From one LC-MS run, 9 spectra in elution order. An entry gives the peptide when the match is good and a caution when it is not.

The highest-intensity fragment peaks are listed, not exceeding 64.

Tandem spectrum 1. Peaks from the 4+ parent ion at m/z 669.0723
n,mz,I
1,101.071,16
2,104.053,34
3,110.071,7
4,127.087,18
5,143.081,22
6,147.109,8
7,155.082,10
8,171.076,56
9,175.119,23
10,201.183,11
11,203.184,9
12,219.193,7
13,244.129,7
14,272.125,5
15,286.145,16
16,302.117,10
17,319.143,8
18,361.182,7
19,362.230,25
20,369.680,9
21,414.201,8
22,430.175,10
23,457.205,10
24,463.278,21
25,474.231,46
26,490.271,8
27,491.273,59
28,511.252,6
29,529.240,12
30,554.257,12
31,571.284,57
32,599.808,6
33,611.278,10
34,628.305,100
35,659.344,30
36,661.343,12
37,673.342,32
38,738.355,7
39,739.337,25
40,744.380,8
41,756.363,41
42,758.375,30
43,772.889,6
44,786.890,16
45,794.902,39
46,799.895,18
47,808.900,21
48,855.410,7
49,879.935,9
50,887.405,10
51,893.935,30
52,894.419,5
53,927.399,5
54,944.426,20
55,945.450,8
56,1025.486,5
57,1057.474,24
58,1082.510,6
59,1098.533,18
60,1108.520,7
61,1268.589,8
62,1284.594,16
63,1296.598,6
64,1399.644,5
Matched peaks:
101.071	Q immonium
104.053	M immonium
127.087	int. GP-CO
143.081	int. P(ox)G-CO
155.082	int. GP
171.076	int. P(ox)G
175.119	y1
272.125	int. P(ox)GT
286.145	y5(2+)
302.117	int. P(ox)GM
361.182	y3
362.230	b1
369.680	y7-H2O(2+)
430.175	int. P(ox)GMQ
457.205	y4-NH3
463.278	a2
474.231	y4
491.273	b2
529.240	y10(2+)
554.257	y5-NH3
571.284	y5
599.808	b10(2+)
611.278	y6-NH3
628.305	y6
661.343	b4
673.342	b11(2+)
738.355	y7-H2O
739.337	y7-NH3
756.363	y7
758.375	b13(2+)
799.895	b14-H2O(2+)
808.900	b14(2+)
887.405	y8
893.935	b16(2+)
927.399	y9-NH3
944.426	y9
1057.474	y10
Peptide: (itraq8)-GEP(ox)GPGGRP(ox)GFP(ox)GTP(ox)GMQGPP(ox)GER, probability 40% or (itraq8)-GEP(ox)GP(ox)GGRPGFP(ox)GTP(ox)GMQGPP(ox)GER, probability 30%
Same sequence; the site is what is uncertain.

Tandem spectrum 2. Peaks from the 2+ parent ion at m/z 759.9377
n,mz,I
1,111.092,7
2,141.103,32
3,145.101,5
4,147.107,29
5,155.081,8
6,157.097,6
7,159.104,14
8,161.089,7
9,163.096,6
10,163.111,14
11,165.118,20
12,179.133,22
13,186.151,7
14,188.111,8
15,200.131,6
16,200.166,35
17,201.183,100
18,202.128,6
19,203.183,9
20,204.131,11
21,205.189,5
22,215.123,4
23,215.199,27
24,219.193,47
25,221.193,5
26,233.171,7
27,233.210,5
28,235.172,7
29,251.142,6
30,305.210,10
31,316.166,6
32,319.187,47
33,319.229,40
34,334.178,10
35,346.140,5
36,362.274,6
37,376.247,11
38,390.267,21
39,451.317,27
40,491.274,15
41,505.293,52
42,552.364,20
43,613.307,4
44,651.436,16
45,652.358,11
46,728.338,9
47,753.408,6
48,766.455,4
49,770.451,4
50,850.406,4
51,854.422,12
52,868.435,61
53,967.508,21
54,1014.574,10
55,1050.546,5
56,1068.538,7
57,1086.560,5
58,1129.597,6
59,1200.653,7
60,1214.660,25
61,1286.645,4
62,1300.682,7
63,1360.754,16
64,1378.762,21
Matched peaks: none
Peptide: no reliable match

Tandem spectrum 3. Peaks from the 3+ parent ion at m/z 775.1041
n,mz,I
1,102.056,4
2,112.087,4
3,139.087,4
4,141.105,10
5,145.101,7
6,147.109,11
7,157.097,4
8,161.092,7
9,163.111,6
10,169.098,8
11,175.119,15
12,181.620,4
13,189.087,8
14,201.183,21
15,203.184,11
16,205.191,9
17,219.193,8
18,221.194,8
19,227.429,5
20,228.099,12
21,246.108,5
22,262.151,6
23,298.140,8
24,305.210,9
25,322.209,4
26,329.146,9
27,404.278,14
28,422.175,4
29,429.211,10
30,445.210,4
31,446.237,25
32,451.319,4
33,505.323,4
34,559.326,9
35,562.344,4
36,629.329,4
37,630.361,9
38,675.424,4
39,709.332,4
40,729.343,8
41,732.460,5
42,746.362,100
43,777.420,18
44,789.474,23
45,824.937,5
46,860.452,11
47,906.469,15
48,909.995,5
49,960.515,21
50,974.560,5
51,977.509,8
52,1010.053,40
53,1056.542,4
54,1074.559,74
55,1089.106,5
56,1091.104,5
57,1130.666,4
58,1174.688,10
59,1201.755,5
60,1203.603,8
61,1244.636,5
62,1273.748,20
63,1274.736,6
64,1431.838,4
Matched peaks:
112.087	R-NH3 immonium
175.119	y1
262.151	y2
305.210	intact tag
404.278	b1
422.175	y3
505.323	b2
675.424	b4
729.343	y6-NH3
732.460	b5
746.362	y6
789.474	b10(2+)
824.937	y12(2+)
860.452	y13(2+)
909.995	y14(2+)
960.515	y15(2+)
Peptide: (itraq8)-VTVAGLAGK(itraq8)D(cam)PVQC(cam)SR, probability 70%

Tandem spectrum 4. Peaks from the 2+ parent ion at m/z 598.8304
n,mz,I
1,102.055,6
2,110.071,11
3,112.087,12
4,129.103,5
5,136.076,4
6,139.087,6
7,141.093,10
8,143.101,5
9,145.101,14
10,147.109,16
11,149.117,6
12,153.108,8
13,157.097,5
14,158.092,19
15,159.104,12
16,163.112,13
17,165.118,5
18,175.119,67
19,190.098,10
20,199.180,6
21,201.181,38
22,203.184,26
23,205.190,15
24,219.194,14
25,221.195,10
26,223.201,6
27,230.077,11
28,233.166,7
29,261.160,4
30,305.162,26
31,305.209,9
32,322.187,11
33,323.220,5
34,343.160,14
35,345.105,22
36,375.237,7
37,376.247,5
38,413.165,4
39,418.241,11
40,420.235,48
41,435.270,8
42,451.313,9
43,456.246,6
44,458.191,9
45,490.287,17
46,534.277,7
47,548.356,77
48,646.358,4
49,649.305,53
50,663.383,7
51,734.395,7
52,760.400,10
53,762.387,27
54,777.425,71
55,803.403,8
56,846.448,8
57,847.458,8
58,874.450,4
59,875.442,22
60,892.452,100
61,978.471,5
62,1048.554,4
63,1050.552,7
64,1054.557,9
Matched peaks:
112.087	R-NH3 immonium
158.092	y1-NH3
175.119	y1
230.077	int. ND
233.166	int. LF-CO
261.160	int. LF
305.162	y2-NH3
322.187	y2
343.160	int. NDL
418.241	y3-NH3
420.235	b1
435.270	y3
456.246	int. NDLL
534.277	b2
548.356	y4
646.358	y5-NH3
649.305	b3
663.383	y5
734.395	a4
760.400	y6-NH3
762.387	b4
777.425	y6
Peptide: (itraq8)-N(deam)NDLLFR, probability 99%
Modifications: an iTRAQ 8-plex tag on the N-terminus and deamidation on N1
Calculated monoisotopic mass: 1195.6504 Da
Share of listed intensity explained: 50%
Residues whose order the peaks leave open: none

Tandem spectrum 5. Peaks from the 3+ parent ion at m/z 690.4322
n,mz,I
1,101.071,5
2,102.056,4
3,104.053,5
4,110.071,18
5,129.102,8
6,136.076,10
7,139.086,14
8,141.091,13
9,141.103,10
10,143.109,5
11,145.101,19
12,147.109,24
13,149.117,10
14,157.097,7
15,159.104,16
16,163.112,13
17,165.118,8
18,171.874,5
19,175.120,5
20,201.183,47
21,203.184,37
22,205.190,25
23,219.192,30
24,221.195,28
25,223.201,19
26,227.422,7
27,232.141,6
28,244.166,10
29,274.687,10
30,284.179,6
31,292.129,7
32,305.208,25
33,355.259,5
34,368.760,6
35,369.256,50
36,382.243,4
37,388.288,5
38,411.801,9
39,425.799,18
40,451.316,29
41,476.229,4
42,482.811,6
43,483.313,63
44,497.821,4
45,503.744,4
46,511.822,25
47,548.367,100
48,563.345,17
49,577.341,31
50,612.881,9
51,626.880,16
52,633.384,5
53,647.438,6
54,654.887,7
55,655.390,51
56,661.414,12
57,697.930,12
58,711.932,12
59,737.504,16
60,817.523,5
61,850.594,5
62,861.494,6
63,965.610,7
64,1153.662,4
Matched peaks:
104.053	M immonium
129.102	int. VG-CO
157.097	int. VG
274.687	y2(2+)
305.208	intact tag
369.256	b1(2+)
425.799	b2(2+)
451.316	y1
483.313	b3(2+)
511.822	b4(2+)
548.367	y2
577.341	b5(2+)
626.880	b6(2+)
647.438	y3
655.390	b7(2+)
711.932	b8(2+)
737.504	b1
850.594	b2
965.610	b3
1153.662	b5
Peptide: (itraq8)-K(itraq8)IN(deam)GMVGLVPK(itraq8), probability 99%
Modifications: an iTRAQ 8-plex tag on the N-terminus, an iTRAQ 8-plex tag on K1, deamidation on N3 and an iTRAQ 8-plex tag on K11
Calculated monoisotopic mass: 2068.2846 Da
Share of listed intensity explained: 48%
Residues whose order the peaks leave open: none

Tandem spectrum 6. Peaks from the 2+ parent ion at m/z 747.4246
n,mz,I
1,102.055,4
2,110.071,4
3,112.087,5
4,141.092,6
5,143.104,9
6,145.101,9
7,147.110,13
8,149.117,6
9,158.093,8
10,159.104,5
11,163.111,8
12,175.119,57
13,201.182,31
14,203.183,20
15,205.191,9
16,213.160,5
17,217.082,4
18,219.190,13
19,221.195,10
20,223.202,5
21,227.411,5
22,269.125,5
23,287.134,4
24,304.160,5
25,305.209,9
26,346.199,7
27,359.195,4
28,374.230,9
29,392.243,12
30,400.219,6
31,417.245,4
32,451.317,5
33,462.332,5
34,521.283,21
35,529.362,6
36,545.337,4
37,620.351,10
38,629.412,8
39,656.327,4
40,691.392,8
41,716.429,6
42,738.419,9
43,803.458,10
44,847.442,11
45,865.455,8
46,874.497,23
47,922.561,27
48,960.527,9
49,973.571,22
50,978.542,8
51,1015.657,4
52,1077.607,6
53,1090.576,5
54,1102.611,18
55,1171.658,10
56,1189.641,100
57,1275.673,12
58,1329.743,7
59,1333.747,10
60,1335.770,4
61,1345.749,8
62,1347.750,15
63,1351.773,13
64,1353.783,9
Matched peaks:
102.055	E immonium
112.087	R-NH3 immonium
158.093	y1-NH3
175.119	y1
287.134	y2-NH3
304.160	y2
359.195	int. ASSL
392.243	b1
400.219	y3-NH3
417.245	y3
521.283	b2
620.351	b3
691.392	b4
716.429	y6
738.419	parent-H2O(2+)
803.458	y7
847.442	b6-H2O
865.455	b6
874.497	y8
960.527	b7-H2O
973.571	y9
978.542	b7
1077.607	b8
1102.611	y10
Peptide: (itraq8)-SEVASSLVLER, probability 99%
Modifications: an iTRAQ 8-plex tag on the N-terminus
Calculated monoisotopic mass: 1492.8404 Da
Share of listed intensity explained: 38%
Termini: one end was not made by the enzyme
Residues whose order the peaks leave open: none

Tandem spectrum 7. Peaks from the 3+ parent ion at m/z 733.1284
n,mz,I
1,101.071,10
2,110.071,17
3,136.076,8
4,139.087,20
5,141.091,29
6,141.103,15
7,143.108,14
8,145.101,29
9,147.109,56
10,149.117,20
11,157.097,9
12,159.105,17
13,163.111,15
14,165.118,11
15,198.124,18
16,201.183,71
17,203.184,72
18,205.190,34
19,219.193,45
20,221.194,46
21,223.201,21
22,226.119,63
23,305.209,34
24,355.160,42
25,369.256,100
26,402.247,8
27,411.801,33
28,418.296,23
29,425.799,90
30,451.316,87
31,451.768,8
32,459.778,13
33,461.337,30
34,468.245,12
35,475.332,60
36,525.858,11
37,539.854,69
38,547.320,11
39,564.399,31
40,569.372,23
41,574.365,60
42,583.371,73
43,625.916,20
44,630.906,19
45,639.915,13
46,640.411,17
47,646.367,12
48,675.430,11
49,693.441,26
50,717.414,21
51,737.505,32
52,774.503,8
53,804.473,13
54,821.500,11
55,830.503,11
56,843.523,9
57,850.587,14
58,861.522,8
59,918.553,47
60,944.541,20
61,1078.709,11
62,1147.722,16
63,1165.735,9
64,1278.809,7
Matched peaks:
101.071	Q immonium
198.124	int. PQ-CO
226.119	int. PQ
305.209	intact tag
355.160	int. PQE
369.256	b1(2+)
402.247	y4-H2O(2+)
425.799	b2(2+)
451.316	y1
459.778	y5(2+)
468.245	int. LPQE
475.332	b3(2+)
539.854	b4(2+)
564.399	y2
574.365	b5-H2O(2+)
583.371	b5(2+)
630.906	b6-H2O(2+)
639.915	b6(2+)
640.411	b6(2+) 13C
675.430	y3-H2O
693.441	y3
737.505	b1
804.473	y4-NH3
821.500	y4
850.587	b2
918.553	y5
1078.709	b4
1147.722	b5-H2O
1165.735	b5
1278.809	b6
Peptide: (itraq8)-K(itraq8)LVESLPQEIK(itraq8) as its M+1 isotope, probability 99%
Modifications: an iTRAQ 8-plex tag on the N-terminus, an iTRAQ 8-plex tag on K1 and an iTRAQ 8-plex tag on K11
Calculated monoisotopic mass: 2195.3657 Da
Share of listed intensity explained: 56%
Residues whose order the peaks leave open: none

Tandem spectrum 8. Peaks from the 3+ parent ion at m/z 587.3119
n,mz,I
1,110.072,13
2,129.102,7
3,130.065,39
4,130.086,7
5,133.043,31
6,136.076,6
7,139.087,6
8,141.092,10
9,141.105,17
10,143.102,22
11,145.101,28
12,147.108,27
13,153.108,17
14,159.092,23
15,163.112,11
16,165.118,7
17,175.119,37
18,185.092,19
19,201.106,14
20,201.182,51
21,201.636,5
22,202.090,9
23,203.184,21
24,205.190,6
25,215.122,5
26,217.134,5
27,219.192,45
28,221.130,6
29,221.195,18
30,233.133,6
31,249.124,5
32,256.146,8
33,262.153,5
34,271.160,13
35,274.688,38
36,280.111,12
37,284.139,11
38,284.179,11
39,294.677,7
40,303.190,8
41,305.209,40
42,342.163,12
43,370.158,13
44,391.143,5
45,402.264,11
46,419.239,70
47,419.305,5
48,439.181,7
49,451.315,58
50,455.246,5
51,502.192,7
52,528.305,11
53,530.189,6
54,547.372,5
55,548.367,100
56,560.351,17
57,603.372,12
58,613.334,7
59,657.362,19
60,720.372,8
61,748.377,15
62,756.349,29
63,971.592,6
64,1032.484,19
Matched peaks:
133.043	C(cam) immonium
159.092	W immonium
274.688	y2(2+)
305.209	intact tag
402.264	b1
451.315	y1
548.367	y2
560.351	a2
720.372	a3
748.377	b3
Peptide: (itraq8)-PWC(cam)FTTDPK(itraq8), probability 95%
Modifications: an iTRAQ 8-plex tag on the N-terminus, carbamidomethylation on C3 and an iTRAQ 8-plex tag on K9
Calculated monoisotopic mass: 1758.9225 Da
Share of listed intensity explained: 30%
Protein: Plasminogen (PLG, A0A452E7A0)
Protein positions: 250-258
Organism: Capra hircus
Residues whose order the peaks leave open: W2-C3, F4-D7

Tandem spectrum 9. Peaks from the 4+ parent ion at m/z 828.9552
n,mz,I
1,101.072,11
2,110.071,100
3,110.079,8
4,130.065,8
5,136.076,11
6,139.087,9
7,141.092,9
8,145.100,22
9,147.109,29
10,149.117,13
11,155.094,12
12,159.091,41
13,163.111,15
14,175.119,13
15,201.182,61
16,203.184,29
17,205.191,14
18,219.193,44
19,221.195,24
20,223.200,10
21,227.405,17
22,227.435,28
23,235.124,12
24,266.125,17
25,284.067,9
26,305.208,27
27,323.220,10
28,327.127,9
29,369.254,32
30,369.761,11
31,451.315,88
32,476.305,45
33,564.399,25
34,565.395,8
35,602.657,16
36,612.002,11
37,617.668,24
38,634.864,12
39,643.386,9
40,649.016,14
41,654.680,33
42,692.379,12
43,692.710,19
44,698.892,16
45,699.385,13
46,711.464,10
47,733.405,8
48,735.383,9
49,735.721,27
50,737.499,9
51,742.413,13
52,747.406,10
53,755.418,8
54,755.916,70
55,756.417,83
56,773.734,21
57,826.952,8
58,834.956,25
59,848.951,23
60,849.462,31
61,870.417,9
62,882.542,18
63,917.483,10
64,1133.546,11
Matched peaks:
101.072	Q immonium
110.071	H immonium
159.091	W immonium
266.125	int. HQ
305.208	intact tag
369.254	b1(2+)
451.315	y1
476.305	b3(2+)
564.399	y2
612.002	b10(3+)
634.864	b6(2+)
654.680	b11(3+)
692.379	b12(3+)
692.710	b12(3+) 13C
698.892	b7(2+)
711.464	y3
735.383	b13(3+)
737.499	b1
747.406	b8-NH3(2+)
755.916	b8(2+)
756.417	b8(2+) 13C
848.951	b9(2+)
882.542	y5
917.483	b10(2+)
Peptide: (itraq8)-K(itraq8)VN(deam)ESTQNWHQLENIGNFIK(itraq8), probability 98%
Modifications: an iTRAQ 8-plex tag on the N-terminus, an iTRAQ 8-plex tag on K1, deamidation on N3 and an iTRAQ 8-plex tag on K20
Calculated monoisotopic mass: 3311.8031 Da
Share of listed intensity explained: 52%
Protein: Calponin (CNN1, A0A8C2R1S3)
Protein positions: 181-200
Organism: Capra hircus
Residues whose order the peaks leave open: V2-N3, E4-T6, N14-I15, G16-N17

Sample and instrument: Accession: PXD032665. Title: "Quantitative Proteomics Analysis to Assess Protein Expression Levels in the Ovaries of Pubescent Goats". The sample under study is from Capra hircus. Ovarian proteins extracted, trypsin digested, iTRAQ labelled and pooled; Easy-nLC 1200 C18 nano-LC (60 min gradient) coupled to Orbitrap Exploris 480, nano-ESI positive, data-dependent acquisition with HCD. Sample details: strain: Anhui white goat; material: ovary; itraq mix: prepubertal and pubertal ovaries. Protease: trypsin.